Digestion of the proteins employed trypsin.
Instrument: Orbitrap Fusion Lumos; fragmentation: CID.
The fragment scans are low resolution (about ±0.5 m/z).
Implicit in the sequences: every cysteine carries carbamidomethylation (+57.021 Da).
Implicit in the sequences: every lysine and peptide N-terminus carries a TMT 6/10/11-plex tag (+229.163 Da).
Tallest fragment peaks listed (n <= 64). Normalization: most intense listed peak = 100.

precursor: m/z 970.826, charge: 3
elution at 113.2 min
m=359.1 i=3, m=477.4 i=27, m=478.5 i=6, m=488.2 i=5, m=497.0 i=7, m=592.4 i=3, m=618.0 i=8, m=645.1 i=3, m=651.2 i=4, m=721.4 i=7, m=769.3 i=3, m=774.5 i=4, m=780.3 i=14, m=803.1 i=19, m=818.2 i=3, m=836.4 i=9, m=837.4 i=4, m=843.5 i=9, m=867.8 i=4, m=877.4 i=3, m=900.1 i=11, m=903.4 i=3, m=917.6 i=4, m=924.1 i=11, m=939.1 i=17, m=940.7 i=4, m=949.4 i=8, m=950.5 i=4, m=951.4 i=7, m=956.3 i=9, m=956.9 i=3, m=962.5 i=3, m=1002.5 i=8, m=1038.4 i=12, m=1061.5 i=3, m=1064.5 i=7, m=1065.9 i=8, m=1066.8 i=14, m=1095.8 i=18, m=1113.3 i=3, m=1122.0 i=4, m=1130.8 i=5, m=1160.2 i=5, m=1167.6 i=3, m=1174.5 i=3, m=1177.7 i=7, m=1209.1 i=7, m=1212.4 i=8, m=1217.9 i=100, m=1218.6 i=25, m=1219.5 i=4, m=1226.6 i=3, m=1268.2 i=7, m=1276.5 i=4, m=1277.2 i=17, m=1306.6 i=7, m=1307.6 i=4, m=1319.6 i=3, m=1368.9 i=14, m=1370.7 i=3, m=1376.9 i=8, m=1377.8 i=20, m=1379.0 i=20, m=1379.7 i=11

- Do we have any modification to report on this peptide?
  None.

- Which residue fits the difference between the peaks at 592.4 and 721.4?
  The difference is 129.0, which corresponds to glutamate (E), residue mass 129.0.

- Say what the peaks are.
  477.4 [y2+]; 592.4 [y3+]; 721.4 [y4+]; 836.4 [y5+]; 803.1 [y12++]; 924.1 [y14++]; 1065.9 [y17++]; 1130.8 [y18++]; 1212.4 [y19++]; 359.1 [b1+]; 488.2 [b2+]; 651.2 [b3+]; 780.3 [b4+]; 951.4 [b6+]; 1064.5 [b7+]; 1177.7 [b8+]; 1306.6 [b9+]; 1377.8 [b10+]; 774.5 [b12++]; 1038.4 [b16++]; 1095.8 [b17++]; 1160.2 [b18++]; 1217.9 [b19++]; 478.5 [y2+ 13C]; 1307.6 [b9+ 13C]; 1379.0 [b10+ 13C]

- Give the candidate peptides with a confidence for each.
  EEYEGNLLEAGLELERDEDTK
Assignment confidence: 99%
Could also be: nothing close

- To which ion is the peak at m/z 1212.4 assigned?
  The peak at m/z 1212.4 is assigned to y19++, which represents the last 19 residues (YEGNLLEAGLELERDEDTK), charge 2+.

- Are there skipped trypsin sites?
  It contains 1, located after R16.

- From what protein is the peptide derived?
  Anoctamin-1 (ANO1, Q5XXA6), residues 129 to 149.